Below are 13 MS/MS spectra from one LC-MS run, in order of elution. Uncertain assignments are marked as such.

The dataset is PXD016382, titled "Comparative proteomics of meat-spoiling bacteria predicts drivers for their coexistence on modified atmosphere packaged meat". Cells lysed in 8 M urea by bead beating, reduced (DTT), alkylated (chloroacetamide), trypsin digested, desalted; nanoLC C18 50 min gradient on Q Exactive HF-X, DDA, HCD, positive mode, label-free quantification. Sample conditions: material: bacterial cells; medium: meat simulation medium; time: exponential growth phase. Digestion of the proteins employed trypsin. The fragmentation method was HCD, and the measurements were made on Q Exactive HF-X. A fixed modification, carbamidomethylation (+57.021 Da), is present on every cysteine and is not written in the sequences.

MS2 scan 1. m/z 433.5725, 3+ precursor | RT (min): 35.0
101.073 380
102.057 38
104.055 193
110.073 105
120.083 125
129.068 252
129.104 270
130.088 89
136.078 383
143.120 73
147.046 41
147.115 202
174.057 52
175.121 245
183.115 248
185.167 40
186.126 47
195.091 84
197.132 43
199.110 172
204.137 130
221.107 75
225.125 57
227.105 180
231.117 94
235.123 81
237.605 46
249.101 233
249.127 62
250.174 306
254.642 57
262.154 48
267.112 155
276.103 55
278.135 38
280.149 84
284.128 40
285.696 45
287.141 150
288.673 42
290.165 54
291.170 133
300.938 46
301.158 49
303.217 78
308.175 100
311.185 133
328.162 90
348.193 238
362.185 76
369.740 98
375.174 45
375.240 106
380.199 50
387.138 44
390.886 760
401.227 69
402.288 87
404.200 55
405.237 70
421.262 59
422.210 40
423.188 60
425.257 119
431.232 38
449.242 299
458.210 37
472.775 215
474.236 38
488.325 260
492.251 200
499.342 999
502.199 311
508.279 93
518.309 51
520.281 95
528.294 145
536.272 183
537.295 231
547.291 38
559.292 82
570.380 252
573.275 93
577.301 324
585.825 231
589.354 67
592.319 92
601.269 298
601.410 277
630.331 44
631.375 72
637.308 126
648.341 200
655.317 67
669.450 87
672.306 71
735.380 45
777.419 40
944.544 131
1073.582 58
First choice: GAPEGW[+31.9898]VAPVKR, 90%
Observed mass: 1297.696 Da
Assignments: 175.121 y1, 303.217 y2, 402.288 y3, 499.342 y4, 250.174 y4^2, 570.380 y5, 285.696 y5^2, 669.450 y6, 944.544 y8, 472.775 y8^2, 1073.582 y9, 537.295 y9^2, 585.825 y10^2, 390.886 y10^3, 129.068 b2, 528.294 y9-H2O^2, 101.073 a2, 284.128 int(PEG), 375.174 int(GW[+31.9898]V), 502.199 int(PEGW[+31.9898]), 601.269 int(PEGW[+31.9898]V), 672.306 int(PEGW[+31.9898]VA), 102.057 imm E

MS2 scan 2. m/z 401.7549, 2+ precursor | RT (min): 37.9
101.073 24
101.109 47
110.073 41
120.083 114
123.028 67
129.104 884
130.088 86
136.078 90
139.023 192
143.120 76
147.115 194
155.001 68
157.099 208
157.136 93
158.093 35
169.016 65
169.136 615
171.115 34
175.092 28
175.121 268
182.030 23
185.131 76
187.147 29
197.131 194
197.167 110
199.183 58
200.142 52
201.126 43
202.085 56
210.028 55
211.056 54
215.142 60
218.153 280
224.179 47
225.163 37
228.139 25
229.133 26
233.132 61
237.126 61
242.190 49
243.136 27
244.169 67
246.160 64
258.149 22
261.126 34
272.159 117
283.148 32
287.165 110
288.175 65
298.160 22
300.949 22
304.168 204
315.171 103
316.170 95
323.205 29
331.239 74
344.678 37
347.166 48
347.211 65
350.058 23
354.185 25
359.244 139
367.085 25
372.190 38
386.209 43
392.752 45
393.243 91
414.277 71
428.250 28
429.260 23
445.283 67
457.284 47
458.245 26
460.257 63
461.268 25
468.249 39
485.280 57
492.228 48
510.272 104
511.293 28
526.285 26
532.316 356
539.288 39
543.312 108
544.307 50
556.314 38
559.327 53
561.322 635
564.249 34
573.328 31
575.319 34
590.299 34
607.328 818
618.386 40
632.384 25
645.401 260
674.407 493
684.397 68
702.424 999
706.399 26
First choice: VGLSNLAK isolated at M+1, 99%
Protein: Metal ABC transporter ATP-binding protein (RAK27_11220, A0AAW9K7K1)
Observed mass: 801.495 Da (M+1 peak)
Assignments: 147.115 y1, 218.153 y2, 331.239 y3, 445.283 y4, 532.316 y5, 645.401 y6, 323.205 y6^2, 702.424 y7, 157.099 b2, 130.088 y1-NH3, 200.142 y2-H2O, 201.126 y2-NH3, 258.149 y5-NH3^2, 129.104 a2, 242.190 a3, 315.171 int(LSN), 372.190 int(GLSN), 386.209 int(SNLA), 101.109 imm K

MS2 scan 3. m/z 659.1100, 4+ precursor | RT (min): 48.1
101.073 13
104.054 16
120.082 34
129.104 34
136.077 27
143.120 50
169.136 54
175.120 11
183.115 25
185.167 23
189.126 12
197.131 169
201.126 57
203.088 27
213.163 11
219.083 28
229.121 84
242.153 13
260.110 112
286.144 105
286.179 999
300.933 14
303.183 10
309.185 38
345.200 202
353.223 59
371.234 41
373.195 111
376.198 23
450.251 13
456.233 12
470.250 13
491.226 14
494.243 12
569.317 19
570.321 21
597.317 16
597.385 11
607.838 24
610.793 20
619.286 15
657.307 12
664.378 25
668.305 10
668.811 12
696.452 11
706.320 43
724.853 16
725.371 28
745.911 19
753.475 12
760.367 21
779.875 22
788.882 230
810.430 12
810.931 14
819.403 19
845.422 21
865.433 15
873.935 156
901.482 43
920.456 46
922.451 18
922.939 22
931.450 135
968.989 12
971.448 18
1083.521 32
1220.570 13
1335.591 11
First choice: KNLQLVGMEEYINAKPSQLSGGQK isolated at M+1, 90%
Protein: Amino acid ABC transporter ATP-binding protein (RAK27_03910, A0AAW9JZP8)
Observed mass: 2632.411 Da (M+1 peak)
Assignments: 901.482 y9, 607.838 y12^2, 664.378 y13^2, 745.911 y14^2, 810.430 y15^2, 968.989 y18^2, 597.385 b5, 696.452 b6, 753.475 b7, 129.104 y1-H2O, 931.450 y17-H2O^2, 101.073 imm Q, 104.054 imm M, 136.077 imm Y, 810.931 y15^2 isotope

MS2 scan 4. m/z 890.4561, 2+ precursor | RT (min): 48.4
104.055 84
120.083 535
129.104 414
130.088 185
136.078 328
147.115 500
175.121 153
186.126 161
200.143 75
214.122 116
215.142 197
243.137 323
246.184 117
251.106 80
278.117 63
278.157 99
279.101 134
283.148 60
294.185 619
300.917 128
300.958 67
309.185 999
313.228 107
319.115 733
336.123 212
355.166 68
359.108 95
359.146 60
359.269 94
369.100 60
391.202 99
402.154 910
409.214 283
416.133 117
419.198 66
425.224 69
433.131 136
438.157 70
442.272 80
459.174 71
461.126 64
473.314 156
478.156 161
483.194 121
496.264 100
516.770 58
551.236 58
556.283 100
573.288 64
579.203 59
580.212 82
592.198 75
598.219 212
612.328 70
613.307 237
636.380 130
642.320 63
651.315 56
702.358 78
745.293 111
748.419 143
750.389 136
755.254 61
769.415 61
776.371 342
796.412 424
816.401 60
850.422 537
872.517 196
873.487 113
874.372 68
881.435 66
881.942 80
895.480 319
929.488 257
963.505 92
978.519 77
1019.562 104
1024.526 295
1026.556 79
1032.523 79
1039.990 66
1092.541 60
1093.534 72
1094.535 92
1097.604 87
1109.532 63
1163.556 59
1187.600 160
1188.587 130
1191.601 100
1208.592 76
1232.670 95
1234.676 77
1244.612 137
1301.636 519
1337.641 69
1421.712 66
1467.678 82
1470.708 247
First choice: KAIEEMNIPAGEAFMK isolated at M+1, 99%
Protein: Probable endonuclease 4 (nfo, A0AAW9K0E1)
Observed mass: 1778.898 Da (M+1 peak)
Assignments: 147.115 y1, 278.157 y2, 425.224 y3, 496.264 y4, 850.422 y8, 963.505 y9, 1208.592 y11, 1337.641 y12, 200.143 b2, 313.228 b3, 442.272 b4, 702.358 b6, 816.401 b7, 929.488 b8, 642.320 b12^2, 129.104 y1-H2O, 130.088 y1-NH3, 881.435 parent-NH3^2, 104.055 imm M, 120.083 imm F, 881.942 parent-NH3^2 isotope

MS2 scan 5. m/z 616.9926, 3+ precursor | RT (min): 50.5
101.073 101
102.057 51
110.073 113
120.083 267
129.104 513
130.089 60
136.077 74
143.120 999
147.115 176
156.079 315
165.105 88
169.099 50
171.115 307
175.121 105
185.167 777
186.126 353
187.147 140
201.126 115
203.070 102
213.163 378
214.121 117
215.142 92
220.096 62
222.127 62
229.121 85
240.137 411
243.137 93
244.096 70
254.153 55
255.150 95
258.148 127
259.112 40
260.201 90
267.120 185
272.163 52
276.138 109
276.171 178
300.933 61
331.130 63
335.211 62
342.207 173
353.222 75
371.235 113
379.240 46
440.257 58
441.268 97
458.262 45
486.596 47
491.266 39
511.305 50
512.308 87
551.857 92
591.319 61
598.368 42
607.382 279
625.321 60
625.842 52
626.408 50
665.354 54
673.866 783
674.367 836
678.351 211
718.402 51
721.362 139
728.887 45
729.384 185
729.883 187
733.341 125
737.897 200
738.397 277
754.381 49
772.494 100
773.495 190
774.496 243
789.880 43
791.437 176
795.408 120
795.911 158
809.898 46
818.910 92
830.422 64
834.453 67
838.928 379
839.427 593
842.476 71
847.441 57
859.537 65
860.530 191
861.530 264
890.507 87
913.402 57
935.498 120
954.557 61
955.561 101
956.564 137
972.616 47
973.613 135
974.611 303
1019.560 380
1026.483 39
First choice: GISDQPSFEEIREIAR isolated at M+2, 90%
Protein: ATP synthase gamma chain (atpG, A0AAW9JUX2)
Observed mass: 1847.956 Da (M+2 peak)
Assignments: 175.121 y1, 379.240 y6^2, 673.866 y11^2, 737.897 y12^2, 795.408 y13^2, 838.928 y14^2, 171.115 b2, 258.148 b3, 665.354 y11-NH3^2, 728.887 y12-H2O^2, 729.384 y12-NH3^2, 830.422 y14-NH3^2, 240.137 b3-H2O, 143.120 a2, 331.130 int(SDQ), 101.073 imm Q, 102.057 imm E, 120.083 imm F, 674.367 y11^2 isotope, 729.883 y12-NH3^2 isotope, 738.397 y12^2 isotope, 795.911 y13^2 isotope, 839.427 y14^2 isotope

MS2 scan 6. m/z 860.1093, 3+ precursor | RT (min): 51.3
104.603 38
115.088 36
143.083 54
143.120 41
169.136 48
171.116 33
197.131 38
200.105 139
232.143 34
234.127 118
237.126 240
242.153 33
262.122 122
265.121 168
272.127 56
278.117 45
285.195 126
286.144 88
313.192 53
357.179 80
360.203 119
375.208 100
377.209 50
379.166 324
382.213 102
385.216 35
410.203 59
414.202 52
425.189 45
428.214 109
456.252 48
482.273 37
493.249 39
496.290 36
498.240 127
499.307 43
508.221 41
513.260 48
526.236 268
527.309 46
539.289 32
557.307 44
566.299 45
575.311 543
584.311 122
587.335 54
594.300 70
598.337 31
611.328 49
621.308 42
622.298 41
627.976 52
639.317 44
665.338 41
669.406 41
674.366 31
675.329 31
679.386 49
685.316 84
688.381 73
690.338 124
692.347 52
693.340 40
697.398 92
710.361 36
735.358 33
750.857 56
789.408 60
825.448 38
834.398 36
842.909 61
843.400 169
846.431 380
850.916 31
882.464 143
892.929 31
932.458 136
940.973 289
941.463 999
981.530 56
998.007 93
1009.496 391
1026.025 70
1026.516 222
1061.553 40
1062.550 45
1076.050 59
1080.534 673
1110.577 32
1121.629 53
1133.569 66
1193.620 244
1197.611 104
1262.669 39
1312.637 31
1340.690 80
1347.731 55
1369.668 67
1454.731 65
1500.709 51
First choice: AAGLDVGLPVGQMGN[+0.9840]SEVGHTNIGAGR, 99%
Protein: 2,3-bisphosphoglycerate-independent phosphoglycerate mutase (gpmI, A0AAW9K1F3)
Observed mass: 2577.306 Da
Assignments: 232.143 y2, 360.203 y4, 587.335 y6, 688.381 y7, 825.448 y8, 882.464 y9, 981.530 y10, 1110.577 y11, 1197.611 y12, 1312.637 y13, 1369.668 y14, 1500.709 y15, 750.857 y15^2, 843.400 y17^2, 892.929 y18^2, 941.463 y19^2, 998.007 y20^2, 1026.516 y21^2, 1076.050 y22^2, 1133.569 y23^2, 143.083 b2, 200.105 b3, 313.192 b4, 428.214 b5, 584.311 b7, 697.398 b8, 482.273 y10-H2O^2, 834.398 y17-H2O^2, 932.458 y19-H2O^2, 410.203 b5-H2O, 566.299 b7-H2O, 679.386 b8-H2O, 115.088 a2, 285.195 a4, 669.406 a8, 242.153 int(AGL), 272.127 int(DVG), 286.144 int(GLD), 357.179 int(AGLD), 382.213 int(PVGQ), 385.216 int(GLDV)

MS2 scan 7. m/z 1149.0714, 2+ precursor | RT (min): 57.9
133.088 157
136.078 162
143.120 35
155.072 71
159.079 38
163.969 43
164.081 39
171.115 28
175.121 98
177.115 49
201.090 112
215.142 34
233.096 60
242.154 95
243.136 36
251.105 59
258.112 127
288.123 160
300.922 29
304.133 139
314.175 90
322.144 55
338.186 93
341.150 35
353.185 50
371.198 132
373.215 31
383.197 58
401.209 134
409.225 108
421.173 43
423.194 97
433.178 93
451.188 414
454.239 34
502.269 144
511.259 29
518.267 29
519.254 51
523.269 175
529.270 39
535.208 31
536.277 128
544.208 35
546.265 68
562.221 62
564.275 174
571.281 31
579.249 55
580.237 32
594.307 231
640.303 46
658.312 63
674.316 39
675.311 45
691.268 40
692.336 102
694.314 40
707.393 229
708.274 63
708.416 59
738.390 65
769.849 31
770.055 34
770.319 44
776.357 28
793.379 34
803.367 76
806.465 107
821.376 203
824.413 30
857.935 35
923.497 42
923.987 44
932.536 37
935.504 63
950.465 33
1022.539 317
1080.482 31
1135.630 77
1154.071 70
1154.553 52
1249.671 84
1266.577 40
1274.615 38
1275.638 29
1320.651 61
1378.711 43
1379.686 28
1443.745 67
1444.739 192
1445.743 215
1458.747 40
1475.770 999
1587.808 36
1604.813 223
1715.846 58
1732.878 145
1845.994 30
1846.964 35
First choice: YSAEIQEPENISEVLANAYR isolated at M+1, 99%
Protein: Acetolactate synthase AlsS (alsS, A0AAW9KDF4)
Observed mass: 2296.128 Da (M+1 peak)
Assignments: 175.121 y1, 338.186 y2, 409.225 y3, 523.269 y4, 594.307 y5, 707.393 y6, 806.465 y7, 935.504 y8, 1022.539 y9, 1135.630 y10, 1249.671 y11, 1378.711 y12, 1475.770 y13, 738.390 y13^2, 1604.813 y14, 1732.878 y15, 251.105 b2, 322.144 b3, 451.188 b4, 564.275 b5, 692.336 b6, 821.376 b7, 1274.615 b11, 1458.747 y13-NH3, 1715.846 y15-NH3, 857.935 y15-H2O^2, 233.096 b2-H2O, 304.133 b3-H2O, 433.178 b4-H2O, 546.265 b5-H2O, 674.316 b6-H2O, 675.311 b6-NH3, 803.367 b7-H2O, 423.194 a4, 536.277 a5, 793.379 a7, 159.079 int(SA), 201.090 int(AE), 215.142 int(EI-CO), 242.154 int(IQ), 243.136 int(EI), 258.112 int(QE), 288.123 int(SAE), 314.175 int(AEI), 341.150 int(PEN), 353.185 int(EIQ-H2O), 371.198 int(EIQ), 401.209 int(SAEI), 454.239 int(PENI), 136.078 imm Y

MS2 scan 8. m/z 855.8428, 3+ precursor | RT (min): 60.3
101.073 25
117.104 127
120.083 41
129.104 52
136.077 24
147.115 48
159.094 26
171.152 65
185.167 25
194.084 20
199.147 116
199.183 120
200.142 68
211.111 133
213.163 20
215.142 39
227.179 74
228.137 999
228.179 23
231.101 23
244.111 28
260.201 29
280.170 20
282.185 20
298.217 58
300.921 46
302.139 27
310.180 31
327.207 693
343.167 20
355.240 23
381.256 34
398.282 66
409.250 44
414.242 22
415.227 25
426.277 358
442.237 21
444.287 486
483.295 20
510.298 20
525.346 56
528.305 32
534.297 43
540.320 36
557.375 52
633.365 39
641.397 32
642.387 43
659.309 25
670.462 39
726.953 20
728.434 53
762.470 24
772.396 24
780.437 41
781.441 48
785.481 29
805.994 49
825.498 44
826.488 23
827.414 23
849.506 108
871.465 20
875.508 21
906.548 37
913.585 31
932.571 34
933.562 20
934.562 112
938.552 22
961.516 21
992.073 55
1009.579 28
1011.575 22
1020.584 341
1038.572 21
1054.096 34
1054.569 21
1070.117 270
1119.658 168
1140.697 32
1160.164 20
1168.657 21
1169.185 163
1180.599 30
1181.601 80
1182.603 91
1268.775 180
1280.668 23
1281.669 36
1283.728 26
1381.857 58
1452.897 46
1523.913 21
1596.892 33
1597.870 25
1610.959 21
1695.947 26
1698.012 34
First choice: VQVVVGDGLSSAAIGANIKDIIPSIK isolated at M+1, 99%
Protein: Ethanolamine ammonia-lyase small subunit (eutC, A0AAW9JZT4)
Observed mass: 2564.507 Da (M+1 peak)
Assignments: 147.115 y1, 260.201 y2, 444.287 y4, 557.375 y5, 670.462 y6, 785.481 y7, 913.585 y8, 1268.775 y12, 1381.857 y13, 1452.897 y14, 726.953 y14^2, 762.470 y15^2, 1610.959 y16, 805.994 y16^2, 1698.012 y17, 849.506 y17^2, 934.562 y19^2, 992.073 y20^2, 1020.584 y21^2, 1070.117 y22^2, 1119.658 y23^2, 1169.185 y24^2, 228.137 b2, 327.207 b3, 426.277 b4, 525.346 b5, 129.104 y1-H2O, 1011.575 y21-H2O^2, 211.111 b2-NH3, 310.180 b3-NH3, 409.250 b4-NH3, 200.142 a2, 398.282 a4, 171.152 int(VV-CO), 199.147 int(VV), 199.183 int(II-CO), 227.179 int(II), 298.217 int(VVV), 343.167 int(GDGL), 355.240 int(VVVG), 101.073 imm Q

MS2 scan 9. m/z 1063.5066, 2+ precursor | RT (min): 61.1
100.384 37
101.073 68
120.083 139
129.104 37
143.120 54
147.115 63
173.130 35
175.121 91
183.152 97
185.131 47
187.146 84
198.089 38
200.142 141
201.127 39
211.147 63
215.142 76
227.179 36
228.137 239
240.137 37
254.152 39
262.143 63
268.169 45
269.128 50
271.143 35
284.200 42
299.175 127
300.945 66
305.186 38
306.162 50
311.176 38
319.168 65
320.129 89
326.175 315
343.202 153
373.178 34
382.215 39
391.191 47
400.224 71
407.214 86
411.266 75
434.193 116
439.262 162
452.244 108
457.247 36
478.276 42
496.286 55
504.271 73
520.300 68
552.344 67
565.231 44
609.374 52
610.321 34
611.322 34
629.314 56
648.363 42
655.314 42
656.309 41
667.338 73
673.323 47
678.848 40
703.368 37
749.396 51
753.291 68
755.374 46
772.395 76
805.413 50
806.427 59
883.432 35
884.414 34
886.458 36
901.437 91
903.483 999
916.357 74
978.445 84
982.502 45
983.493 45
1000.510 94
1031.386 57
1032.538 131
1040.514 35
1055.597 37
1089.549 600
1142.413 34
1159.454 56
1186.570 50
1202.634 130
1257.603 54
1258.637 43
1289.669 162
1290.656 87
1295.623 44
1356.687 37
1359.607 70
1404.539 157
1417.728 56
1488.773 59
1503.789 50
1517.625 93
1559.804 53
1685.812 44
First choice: GIPLDIINMQDYGMMN[+0.9840]GDK, 90%
Protein: PTS sugar transporter subunit IIB (RAK27_08310, A0AAW9K8Q3)
Observed mass: 2124.999 Da
Assignments: 147.115 y1, 262.143 y2, 319.168 y3, 434.193 y4, 565.231 y5, 753.291 y7, 916.357 y8, 1031.386 y9, 1159.454 y10, 1404.539 y12, 1517.625 y13, 978.445 y17^2, 268.169 b3, 496.286 b5, 609.374 b6, 129.104 y1-H2O, 1142.413 y10-NH3, 478.276 b5-H2O, 1356.687 b12-NH3, 143.120 a2, 101.073 imm Q

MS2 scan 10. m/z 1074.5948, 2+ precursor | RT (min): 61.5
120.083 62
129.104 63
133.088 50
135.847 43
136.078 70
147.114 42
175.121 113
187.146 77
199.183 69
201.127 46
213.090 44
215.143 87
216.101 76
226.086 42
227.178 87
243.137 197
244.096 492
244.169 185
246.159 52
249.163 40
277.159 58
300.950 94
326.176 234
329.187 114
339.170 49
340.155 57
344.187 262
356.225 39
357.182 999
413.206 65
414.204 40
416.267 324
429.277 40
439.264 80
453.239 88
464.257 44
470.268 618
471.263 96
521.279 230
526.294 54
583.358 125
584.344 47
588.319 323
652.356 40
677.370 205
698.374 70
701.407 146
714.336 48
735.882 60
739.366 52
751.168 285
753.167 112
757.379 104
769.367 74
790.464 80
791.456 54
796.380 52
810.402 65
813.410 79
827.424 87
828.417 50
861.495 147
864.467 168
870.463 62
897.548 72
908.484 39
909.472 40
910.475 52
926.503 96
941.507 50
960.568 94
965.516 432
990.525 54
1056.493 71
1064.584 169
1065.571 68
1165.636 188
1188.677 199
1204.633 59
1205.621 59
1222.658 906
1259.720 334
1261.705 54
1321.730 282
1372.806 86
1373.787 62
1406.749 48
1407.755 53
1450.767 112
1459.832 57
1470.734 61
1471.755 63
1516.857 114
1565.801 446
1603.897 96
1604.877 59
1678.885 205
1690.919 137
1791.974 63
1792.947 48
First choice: IETISSGSIALDVALGVGGYPK isolated at M+1, 99%
Protein: Protein RecA (recA, A0AAW9JZW8)
Observed mass: 2147.175 Da (M+1 peak)
Assignments: 147.114 y1, 244.169 y2, 464.257 y4, 521.279 y5, 677.370 y7, 790.464 y8, 861.495 y9, 960.568 y10, 1188.677 y12, 1259.720 y13, 1372.806 y14, 1459.832 y15, 1516.857 y16, 1603.897 y17, 1690.919 y18, 243.137 b2, 344.187 b3, 129.104 y1-H2O, 326.176 b3-H2O, 439.264 b4-H2O, 526.294 b5-H2O, 757.379 b8-H2O, 870.463 b9-H2O, 941.507 b10-H2O, 215.143 a2, 329.187 int(GSIA), 136.078 imm Y

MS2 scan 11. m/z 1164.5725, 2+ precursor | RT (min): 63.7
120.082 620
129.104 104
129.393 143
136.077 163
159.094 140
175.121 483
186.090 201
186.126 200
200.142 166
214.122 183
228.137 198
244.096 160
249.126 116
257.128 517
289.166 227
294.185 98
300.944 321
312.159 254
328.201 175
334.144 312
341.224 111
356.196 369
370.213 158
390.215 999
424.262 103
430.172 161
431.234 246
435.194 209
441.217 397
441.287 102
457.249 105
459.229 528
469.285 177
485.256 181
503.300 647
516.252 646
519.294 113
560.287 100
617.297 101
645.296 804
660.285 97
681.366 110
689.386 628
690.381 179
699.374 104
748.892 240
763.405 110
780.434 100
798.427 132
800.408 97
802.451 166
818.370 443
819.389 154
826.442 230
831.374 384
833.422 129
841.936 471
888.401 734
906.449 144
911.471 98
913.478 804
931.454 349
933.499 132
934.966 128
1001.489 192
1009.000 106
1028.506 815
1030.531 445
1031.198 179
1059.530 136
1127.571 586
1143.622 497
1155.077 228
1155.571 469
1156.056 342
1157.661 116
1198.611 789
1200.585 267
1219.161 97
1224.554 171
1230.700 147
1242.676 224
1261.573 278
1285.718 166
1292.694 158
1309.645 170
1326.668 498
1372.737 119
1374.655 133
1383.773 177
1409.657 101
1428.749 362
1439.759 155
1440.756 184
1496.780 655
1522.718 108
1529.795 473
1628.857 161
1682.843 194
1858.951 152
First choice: not identified
Observed mass: 2327.130 Da

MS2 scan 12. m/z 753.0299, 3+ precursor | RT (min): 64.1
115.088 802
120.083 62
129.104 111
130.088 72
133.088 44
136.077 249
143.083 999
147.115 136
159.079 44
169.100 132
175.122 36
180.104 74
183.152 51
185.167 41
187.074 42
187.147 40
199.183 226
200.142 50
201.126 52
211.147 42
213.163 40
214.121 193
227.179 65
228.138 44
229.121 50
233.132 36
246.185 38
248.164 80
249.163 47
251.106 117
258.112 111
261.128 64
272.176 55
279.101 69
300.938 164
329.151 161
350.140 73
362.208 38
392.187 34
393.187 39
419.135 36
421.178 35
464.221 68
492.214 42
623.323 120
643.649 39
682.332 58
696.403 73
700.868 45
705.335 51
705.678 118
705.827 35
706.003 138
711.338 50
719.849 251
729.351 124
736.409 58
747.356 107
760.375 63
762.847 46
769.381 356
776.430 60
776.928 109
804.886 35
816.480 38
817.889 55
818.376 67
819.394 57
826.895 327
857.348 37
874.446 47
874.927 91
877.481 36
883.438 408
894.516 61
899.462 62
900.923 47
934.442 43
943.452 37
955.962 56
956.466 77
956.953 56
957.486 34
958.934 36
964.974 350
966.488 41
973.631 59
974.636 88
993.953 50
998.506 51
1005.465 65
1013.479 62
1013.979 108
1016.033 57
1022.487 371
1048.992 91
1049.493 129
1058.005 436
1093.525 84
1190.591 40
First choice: AAADYLDVPLYQYLGGFNTK with a calcium ion in place of two protons (+37.947 Da); the site is not settled, 90%
Observed mass: 2256.068 Da
Assignments: 147.115 y1, 248.164 y2, 362.208 y3, 623.323 y6, 736.409 y7, 1190.591 y10, 700.868 y12^2, 826.895 y14^2, 883.438 y15^2, 964.974 y16^2, 1022.487 y17^2, 1058.005 y18^2, 1093.525 y19^2, 729.351 y19^3, 143.083 b2, 214.121 b3, 329.151 b4, 492.214 b5, 857.348 b8, 129.104 y1-H2O, 130.088 y1-NH3, 817.889 y14-H2O^2, 818.376 y14-NH3^2, 874.927 y15-NH3^2, 955.962 y16-H2O^2, 956.466 y16-NH3^2, 1013.479 y17-H2O^2, 1013.979 y17-NH3^2, 1048.992 y18-H2O^2, 1049.493 y18-NH3^2, 115.088 a2, 464.221 a5, 747.356 parent-NH3^3, 159.079 int(AD-CO), 183.152 int(PL-CO), 187.074 int(AD), 211.147 int(PL), 228.138 int(LGG), 251.106 int(DY-CO), 258.112 int(AAD), 279.101 int(DY), 350.140 int(ADY), 392.187 int(DYL), 421.178 int(AADY), 120.083 imm F, 136.077 imm Y

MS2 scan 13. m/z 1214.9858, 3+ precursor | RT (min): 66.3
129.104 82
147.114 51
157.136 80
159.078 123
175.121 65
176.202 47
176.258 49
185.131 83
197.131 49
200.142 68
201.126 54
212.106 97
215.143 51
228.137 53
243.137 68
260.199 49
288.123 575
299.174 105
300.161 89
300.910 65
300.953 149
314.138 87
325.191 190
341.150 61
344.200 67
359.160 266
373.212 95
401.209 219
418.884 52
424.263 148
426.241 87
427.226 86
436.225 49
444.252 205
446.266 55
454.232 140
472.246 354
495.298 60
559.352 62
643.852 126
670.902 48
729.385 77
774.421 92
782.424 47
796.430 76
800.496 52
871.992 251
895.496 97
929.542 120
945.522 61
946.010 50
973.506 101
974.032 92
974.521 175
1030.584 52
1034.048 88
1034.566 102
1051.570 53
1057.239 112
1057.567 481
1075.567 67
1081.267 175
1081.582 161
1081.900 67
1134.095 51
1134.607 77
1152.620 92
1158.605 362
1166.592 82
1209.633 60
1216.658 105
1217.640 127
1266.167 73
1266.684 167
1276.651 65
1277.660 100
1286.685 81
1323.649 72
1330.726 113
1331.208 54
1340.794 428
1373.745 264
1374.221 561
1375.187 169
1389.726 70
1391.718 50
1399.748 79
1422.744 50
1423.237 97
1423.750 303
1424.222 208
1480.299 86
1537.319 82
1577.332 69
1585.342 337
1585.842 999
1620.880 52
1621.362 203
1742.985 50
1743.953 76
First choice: TGEIAPDLVSQVENELGFPVFIKPANQGSSVGVSR isolated at M+1, 80%; TGEIAPDLVSQVEN[+0.9840]ELGFPVFIKPANQGSSVGVSR, 10%
Either deamidation, or the instrument picked a heavier isotope.
Protein: D-alanine--D-alanine ligase (ddl, A0AAW9K9A8)
Observed mass: 3641.936 Da (M+1 peak)
Assignments, taking the likeliest candidate: 175.121 y1, 1158.605 y12, 1286.685 y13, 643.852 y13^2, 1742.985 y17, 871.992 y17^2, 945.522 y18^2, 974.032 y19^2, 1030.584 y20^2, 1216.658 y23^2, 1266.167 y24^2, 1373.745 y26^2, 1423.237 y27^2, 1537.319 y29^2, 1585.842 y30^2, 1621.362 y31^2, 159.078 b2, 288.123 b3, 401.209 b4, 472.246 b5, 344.200 y3-NH3, 1577.332 y30-NH3^2, 454.232 b5-H2O, 373.212 a4, 444.252 a5, 300.161 int(GEI), 1423.750 y27^2 isotope